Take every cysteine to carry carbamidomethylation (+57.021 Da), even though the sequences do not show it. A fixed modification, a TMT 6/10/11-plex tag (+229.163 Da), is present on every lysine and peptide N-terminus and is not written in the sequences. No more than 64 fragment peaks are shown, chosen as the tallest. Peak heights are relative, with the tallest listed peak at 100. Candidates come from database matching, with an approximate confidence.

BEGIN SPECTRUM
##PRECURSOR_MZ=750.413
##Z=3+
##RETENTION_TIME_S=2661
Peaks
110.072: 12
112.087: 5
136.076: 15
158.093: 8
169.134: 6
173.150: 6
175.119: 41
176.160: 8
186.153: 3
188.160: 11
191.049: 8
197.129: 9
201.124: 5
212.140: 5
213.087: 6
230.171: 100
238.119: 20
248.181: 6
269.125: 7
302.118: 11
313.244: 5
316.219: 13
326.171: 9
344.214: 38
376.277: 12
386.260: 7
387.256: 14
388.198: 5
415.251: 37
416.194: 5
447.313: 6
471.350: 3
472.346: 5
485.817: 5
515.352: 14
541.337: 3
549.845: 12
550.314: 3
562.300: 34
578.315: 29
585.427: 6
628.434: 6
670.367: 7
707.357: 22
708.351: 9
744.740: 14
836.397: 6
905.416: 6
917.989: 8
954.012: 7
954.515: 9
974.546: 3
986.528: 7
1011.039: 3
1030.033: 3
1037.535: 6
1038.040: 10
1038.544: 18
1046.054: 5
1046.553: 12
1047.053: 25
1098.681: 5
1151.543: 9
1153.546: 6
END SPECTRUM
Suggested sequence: NAYEESLDQLET(-18.01)LKR, probability 0.45; else NAYEESLDQLE(-18.01)TLKR, probability 0.40
These differ only in where the modification sits.
Measured neutral mass: 2248.217 Da
Interpreted peaks under the best match: Imm-R-NH3 at 112.087, Imm-Y at 136.076, y1-NH3 at 158.093, int. T(-18.01)L-CO at 169.134, y1 at 175.119, int. T(-18.01)L at 197.129, int. SL at 201.124, int. ET(-18.01) at 213.087, cleaved tag at 230.171, a1 at 316.219, int. LET(-18.01) at 326.171, b1 at 344.214, a2 at 387.256, b2 at 415.251, int. LK at 471.350, y6 2+ at 485.817, y2-NH3 at 515.352, y7-NH3 2+ at 541.337, y7 2+ at 549.845, a3 at 550.314, b3 at 578.315, y3-NH3 at 628.434, b4 at 707.357, parent-NH3 3+ at 744.740, b5 at 836.397, b6-H2O at 905.416, y13 2+ at 917.989, y7 at 1098.681, b8 at 1151.543

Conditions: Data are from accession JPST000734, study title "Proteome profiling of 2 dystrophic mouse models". Sample origin: Mus musculus. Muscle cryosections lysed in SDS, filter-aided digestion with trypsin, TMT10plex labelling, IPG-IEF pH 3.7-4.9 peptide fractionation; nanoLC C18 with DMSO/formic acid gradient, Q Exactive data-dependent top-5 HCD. The sample: strain: C57BL/6 background; material: tibialis anterior muscle; health: mixed: healthy and Duchenne muscular dystrophy models; time: 80 weeks of age; multiplexed genotypes: wild type, mdx, mdx52 (3 mice each); fraction: IEF fraction 57. The protease used was trypsin. Acquisition details: instrument Q Exactive, fragmentation HCD.